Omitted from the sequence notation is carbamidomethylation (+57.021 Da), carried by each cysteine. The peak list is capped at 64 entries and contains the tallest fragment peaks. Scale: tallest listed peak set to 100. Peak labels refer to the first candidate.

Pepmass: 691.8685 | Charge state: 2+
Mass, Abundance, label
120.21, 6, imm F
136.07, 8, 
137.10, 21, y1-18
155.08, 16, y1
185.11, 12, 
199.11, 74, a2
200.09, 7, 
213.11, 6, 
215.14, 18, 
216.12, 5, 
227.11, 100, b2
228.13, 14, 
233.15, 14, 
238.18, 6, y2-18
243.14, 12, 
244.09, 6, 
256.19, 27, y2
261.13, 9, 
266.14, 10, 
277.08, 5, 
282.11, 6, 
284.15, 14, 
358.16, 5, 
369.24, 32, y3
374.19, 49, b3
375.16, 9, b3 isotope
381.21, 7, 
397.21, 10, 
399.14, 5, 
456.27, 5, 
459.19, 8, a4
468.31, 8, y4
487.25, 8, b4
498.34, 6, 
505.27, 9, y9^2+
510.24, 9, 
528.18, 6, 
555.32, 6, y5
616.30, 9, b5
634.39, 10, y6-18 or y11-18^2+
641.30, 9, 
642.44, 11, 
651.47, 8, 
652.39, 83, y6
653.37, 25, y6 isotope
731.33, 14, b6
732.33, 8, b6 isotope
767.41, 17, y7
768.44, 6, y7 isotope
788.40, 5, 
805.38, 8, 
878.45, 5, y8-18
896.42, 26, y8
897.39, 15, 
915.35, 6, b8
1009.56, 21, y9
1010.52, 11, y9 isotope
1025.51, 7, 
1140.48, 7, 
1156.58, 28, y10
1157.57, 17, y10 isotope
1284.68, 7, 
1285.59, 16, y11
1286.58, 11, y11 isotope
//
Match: PEFLEDPSVLTK(+8) (very high, 99%)
Modified residues: a heavy SILAC label on K12; Elemental formula: C57[13C]6H99N11[15N]2O21; Calculated mass: 1381.7220 Da; Matched intensity: 71%; Protein: Lamina-associated polypeptide 2, isoform alpha (TMPO, P42166); Residues: 2-13; Organism: Homo sapiens; Order taken from the database: none

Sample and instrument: In terms of species, the sample is from Homo sapiens. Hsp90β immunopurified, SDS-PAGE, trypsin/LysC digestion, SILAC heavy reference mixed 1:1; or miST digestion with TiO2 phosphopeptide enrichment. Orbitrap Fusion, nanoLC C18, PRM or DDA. Acquisition instrument: Orbitrap Fusion. MS2 resolution: low (0.5 m/z tolerance).